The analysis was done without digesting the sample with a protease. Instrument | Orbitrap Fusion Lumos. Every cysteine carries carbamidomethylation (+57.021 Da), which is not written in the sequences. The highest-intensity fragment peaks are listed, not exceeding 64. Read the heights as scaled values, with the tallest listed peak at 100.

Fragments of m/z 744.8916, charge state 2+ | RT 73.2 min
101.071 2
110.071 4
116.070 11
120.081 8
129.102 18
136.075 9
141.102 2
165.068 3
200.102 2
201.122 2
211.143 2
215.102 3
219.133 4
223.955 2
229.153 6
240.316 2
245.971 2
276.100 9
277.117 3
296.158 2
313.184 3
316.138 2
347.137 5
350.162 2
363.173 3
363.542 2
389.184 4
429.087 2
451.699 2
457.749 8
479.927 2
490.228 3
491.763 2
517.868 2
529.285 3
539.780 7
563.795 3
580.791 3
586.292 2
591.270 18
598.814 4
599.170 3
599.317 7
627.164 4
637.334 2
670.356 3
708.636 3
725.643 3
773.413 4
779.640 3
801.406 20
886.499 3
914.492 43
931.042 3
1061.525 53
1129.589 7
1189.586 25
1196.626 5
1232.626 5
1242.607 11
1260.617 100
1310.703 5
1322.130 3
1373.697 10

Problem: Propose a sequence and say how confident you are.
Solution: MRMATPLLM(+15.99)QALP, probability 0.99

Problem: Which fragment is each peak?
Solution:
101.071 imm. Q
116.070 y1
200.102 int QA
211.143 y2-18
229.153 y2
276.100 int M(+15.99)Q
313.184 int QAL
347.137 int M(+15.99)QA
389.184 int LM(+15.99)Q
457.749 b8^2
490.228 b4
586.292 b10-18^2
591.270 b5
599.317 int PLLM(+15.99)Q
670.356 y12-18^2
773.413 a7
801.406 b7
886.499 a8
914.492 b8
1061.525 b9
1189.586 b10
1196.626 b11-64
1232.626 a11
1242.607 b11-18
1260.617 b11
1373.697 b12

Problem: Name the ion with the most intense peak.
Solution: m/z 1260.617: b11, the first 11 residues (MRMATPLLMQA), charge 1+.

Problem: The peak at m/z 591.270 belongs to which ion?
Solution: m/z 591.270 corresponds to b5, i.e. the first 5 residues (MRMAT), charge 1+.